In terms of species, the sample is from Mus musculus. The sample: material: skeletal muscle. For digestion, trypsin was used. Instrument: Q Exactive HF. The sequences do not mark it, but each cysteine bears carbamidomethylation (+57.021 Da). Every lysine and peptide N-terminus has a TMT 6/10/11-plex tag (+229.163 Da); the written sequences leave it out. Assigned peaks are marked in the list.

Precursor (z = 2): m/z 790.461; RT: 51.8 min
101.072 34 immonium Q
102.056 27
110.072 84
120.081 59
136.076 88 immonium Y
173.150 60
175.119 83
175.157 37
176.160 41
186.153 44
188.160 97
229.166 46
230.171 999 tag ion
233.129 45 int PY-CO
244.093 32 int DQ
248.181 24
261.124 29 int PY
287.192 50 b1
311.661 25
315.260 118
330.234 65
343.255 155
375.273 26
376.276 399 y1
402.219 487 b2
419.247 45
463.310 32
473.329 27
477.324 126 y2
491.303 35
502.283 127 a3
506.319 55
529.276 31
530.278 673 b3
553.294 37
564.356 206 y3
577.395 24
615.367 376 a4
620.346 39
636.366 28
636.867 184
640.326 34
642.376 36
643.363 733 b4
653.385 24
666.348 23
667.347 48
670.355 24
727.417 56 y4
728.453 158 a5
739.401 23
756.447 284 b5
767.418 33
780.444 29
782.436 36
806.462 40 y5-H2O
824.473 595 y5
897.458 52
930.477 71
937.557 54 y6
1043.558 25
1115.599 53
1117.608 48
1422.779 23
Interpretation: GDQLIPYSTK 99%
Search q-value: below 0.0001